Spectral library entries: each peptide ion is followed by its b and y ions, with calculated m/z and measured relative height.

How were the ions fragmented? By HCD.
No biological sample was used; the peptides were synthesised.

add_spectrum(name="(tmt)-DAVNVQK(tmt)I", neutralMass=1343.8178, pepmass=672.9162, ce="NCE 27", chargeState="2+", mass=[345.197,416.234,489.360,515.303,607.369,617.418,629.346,716.487,728.414,830.530,856.473,929.598,1000.635], rel=[5297,2700,2400,4099,9999,3300,1899,1400,2500,3601,1000,1400,1899], label=["b1","b2","y2","b3","b7²⁺","y3","b4","y4","b5","y5","b6","y6","y7"])

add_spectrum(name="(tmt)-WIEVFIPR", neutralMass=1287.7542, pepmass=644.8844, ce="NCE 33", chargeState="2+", mass=[175.119,272.172,385.256,416.250,529.334,532.324,631.393,658.376,757.445,760.435,873.519,904.513,1017.597], rel=[5161,9032,1936,9999,3708,1612,7743,8549,6288,3872,5805,8227,4677], label=["y1","y2","y3","b1","b2","y4","y5","b3","b4","y6","y7","b5","b6"])

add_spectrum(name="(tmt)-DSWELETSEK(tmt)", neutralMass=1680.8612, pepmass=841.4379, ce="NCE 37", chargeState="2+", mass=[345.197,376.276,432.229,505.318,592.350,618.308,693.398,747.351,822.441,860.435,935.525,989.478,1064.567,1090.525,1177.557,1250.647,1306.600,1337.679], rel=[7299,6498,5497,2199,3701,3701,5600,9999,3501,4099,3701,4799,1899,1500,700,1000,900,1700], label=["b1","y1","b2","y2","y3","b3","y4","b4","y5","b5","y6","b6","y7","b7","b8","y8","b9","y9"])

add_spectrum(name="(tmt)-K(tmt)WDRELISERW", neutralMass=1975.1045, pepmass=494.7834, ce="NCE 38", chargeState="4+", mass=[205.097,294.218,348.883,361.198,387.257,391.898,429.592,444.771,467.287,490.241,496.298,539.312,544.796,577.273,587.343,591.346,602.309,643.885,690.357,695.349,803.441,808.464,932.484], rel=[1250,1562,3437,2812,1250,2187,1562,9999,1250,625,2187,5312,4062,8437,625,312,1875,625,3750,937,1562,312,937], label=["y1","b1²⁺","b4³⁺","y2","b2²⁺","b5³⁺","b6³⁺","b3²⁺","b7³⁺","y3","b8³⁺","b9³⁺","y8²⁺","y4","b5²⁺","b10³⁺","y9²⁺","b6²⁺","y5","y10²⁺","y6","b9²⁺","y7"])

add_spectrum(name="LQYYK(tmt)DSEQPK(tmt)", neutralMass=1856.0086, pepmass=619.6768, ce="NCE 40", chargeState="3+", mass=[237.168,242.150,376.276,405.213,473.328,601.387,645.377,726.909,730.430,808.440,817.462,932.489,1040.561,1256.636], rel=[800,3501,3300,300,9999,500,1000,1100,500,1500,1200,600,200,100], label=["y2²⁺","b2","y1","b3","y2","y3","y7²⁺","y8²⁺","y4","y9²⁺","y5","y6","b6","b8"])

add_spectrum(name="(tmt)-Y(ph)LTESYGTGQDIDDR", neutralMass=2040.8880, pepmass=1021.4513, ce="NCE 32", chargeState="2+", mass=[175.119,290.146,405.173,473.200,518.257,586.284,633.284,687.332,816.374,818.364,903.406,919.412,976.433,1066.470,1123.491,1139.496,1226.528,1355.571,1456.619,1524.646,1752.757], rel=[7201,9999,900,2700,3899,1999,700,500,3200,1200,700,700,2099,600,700,1100,2199,800,1500,1800,1300], label=["y1","y2","y3","b1","y4","b2","y5","b3","b4","y7","b5","y8","y9","b6","b7","y10","y11","y12","y13","b11","b13"])

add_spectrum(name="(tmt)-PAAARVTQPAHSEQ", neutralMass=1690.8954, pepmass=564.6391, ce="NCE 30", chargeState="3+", mass=[147.076,276.119,348.721,363.151,448.779,469.297,500.210,512.809,561.335,596.854,665.383,668.300,708.899,773.420,1024.610,1192.700], rel=[3701,600,500,1000,300,200,1000,3100,700,9999,6601,1000,2700,2800,200,700], label=["y1","y2","b5²⁺","y3","b7²⁺","b3","y4","b8²⁺","b9²⁺","b10²⁺","b11²⁺","y6","b12²⁺","b13²⁺","b8","b10"])

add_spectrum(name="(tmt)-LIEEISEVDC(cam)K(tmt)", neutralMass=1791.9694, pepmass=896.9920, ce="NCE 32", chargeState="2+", mass=[343.254,376.276,456.338,536.306,585.381,651.333,714.424,750.402,827.508,879.444,914.540,966.476,1043.582,1079.560,1142.651,1208.603,1257.678,1337.646,1417.708,1450.730], rel=[6699,1600,4199,9999,3701,2800,5898,2500,3798,1500,1500,5400,2600,2500,2099,2500,5400,3501,300,3701], label=["b1","y1","b2","y2","b3","y3","b4","y4","b5","y5","b6","y6","b7","y7","b8","y8","b9","y9","b10","y10"])

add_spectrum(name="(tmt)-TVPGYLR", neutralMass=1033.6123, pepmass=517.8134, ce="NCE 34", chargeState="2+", mass=[175.119,288.203,331.218,430.286,584.361,605.341,704.409,747.424,860.508], rel=[9999,600,4399,7099,5200,6098,2900,9101,3899], label=["y1","y2","b1","b2","b4","y5","y6","b5","b6"])

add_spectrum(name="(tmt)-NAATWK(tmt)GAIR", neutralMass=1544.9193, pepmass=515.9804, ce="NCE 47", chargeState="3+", mass=[175.119,288.203,344.213,359.240,415.250,416.262,480.303,486.287,530.827,565.840,566.345,587.335,594.351,601.864,629.869,686.411,773.414,959.599,1060.646,1131.684], rel=[9999,700,3999,300,4299,2400,200,3601,300,1300,900,2900,2500,500,600,600,600,200,200,200], label=["y1","y2","b1","y3","b2","y4","y6²⁺","b3","y7²⁺","b6²⁺","y8²⁺","b4","b7²⁺","y9²⁺","b8²⁺","b9²⁺","b5","y6","y7","y8"])